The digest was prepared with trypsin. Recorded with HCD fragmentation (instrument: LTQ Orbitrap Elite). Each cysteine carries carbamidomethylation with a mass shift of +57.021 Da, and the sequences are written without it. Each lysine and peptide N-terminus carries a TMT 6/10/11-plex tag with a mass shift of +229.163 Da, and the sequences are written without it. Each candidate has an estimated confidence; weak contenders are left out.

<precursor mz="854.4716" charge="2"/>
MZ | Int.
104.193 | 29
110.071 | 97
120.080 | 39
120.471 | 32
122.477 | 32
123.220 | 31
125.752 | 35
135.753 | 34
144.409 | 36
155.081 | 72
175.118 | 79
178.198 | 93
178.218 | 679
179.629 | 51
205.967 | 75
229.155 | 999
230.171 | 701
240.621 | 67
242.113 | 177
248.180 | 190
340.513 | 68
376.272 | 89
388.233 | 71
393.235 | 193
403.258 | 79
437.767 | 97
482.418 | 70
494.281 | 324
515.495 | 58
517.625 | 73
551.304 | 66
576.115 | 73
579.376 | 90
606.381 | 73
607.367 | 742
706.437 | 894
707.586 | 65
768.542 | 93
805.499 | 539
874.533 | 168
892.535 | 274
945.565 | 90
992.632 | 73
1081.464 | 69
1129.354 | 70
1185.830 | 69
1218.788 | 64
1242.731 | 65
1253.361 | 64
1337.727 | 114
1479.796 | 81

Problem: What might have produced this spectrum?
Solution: YTIVVSATASDAAPL - 99%

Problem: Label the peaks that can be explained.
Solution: y2 = 229.155, b4 = 706.437, b3 = 607.367, whole tag = 230.171, b5 = 805.499, b2 = 494.281, b6 = 892.535, b1 = 393.235, b6-H2O = 874.533, b11 = 1337.727, a3 = 579.376, b7-H2O = 945.565, b13 = 1479.796

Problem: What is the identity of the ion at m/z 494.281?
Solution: m/z 494.281 is identified as b2, representing the first 2 residues (YT), charge 1+.

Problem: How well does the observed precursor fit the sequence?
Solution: The expected m/z is 854.4720, making the error -0.4 ppm.

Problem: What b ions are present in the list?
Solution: b1, b2, b3, b4, b5, b6, b11 and b13.

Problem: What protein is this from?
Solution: ATP synthase F(1) complex subunit alpha, mitochondrial (Atp5f1a, Q03265), residues 271 to 285.